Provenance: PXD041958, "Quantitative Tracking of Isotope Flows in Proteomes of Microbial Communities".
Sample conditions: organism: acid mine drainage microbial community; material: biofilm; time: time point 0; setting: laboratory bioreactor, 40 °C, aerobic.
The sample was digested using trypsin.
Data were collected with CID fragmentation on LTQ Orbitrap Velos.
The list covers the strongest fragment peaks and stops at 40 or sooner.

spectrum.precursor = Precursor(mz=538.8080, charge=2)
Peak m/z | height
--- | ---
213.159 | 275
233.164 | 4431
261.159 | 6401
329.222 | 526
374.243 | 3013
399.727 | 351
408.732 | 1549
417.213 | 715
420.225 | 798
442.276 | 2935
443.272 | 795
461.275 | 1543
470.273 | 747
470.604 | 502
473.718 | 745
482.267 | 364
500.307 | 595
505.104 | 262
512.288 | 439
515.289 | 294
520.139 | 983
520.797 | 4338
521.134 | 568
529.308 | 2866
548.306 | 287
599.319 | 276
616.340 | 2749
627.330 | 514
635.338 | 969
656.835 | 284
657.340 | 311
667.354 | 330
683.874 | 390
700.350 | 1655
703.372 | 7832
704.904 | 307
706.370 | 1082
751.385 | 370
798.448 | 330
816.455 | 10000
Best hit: IFISSSPLGR
Match probability: 99%
Mods: none
Elemental formula: C49H81N13O14
Monoisotopic mass: 1075.6026 Da
Cleavages seen: 6 of 9
Neutral mass: 1075.601 Da
Order not shown by the fragments: P7-R10
Annotation: 233.16 [a_2], 261.16 [b_2], 374.24 [b_3], 399.73 [y_8-H2O++], 408.73 [y_8++], 442.28 [y_4], 461.28 [b_4], 482.27 [y_9++], 529.31 [y_5], 548.31 [b_5], 599.32 [y_6-NH3], 616.34 [y_6], 635.34 [b_6], 703.37 [y_7], 798.45 [y_8-H2O], 816.46 [y_8]